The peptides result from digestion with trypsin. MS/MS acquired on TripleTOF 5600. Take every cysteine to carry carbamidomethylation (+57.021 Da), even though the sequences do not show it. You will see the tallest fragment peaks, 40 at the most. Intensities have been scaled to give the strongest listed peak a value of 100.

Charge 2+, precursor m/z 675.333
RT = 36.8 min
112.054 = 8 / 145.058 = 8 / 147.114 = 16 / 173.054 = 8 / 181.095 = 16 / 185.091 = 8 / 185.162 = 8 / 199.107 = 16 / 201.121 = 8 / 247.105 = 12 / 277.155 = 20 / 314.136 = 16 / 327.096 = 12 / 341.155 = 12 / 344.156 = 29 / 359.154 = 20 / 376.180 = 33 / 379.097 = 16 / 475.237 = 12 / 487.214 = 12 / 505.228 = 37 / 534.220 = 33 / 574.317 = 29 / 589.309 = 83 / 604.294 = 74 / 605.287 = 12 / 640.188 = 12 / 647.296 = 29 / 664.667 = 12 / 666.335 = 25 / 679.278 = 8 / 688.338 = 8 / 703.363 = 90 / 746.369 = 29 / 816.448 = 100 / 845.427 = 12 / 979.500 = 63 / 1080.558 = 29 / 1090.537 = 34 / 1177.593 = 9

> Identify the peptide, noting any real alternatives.
GDPTYLVVENDK, 0.99

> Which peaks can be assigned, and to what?
145.058 a2; 147.114 y1; 173.054 b2; 181.095 int. PT-H2O; 199.107 int. PT; 277.155 int. YL; 314.136 int. DPT; 359.154 y3-NH3; 376.180 y3; 487.214 y4-H2O; 505.228 y4; 534.220 b5; 589.309 y10(2+); 604.294 y5; 647.296 b6; 666.335 prec-H2O(2+); 703.363 y6; 746.369 b7; 816.448 y7; 845.427 b8; 979.500 y8; 1080.558 y9; 1177.593 y10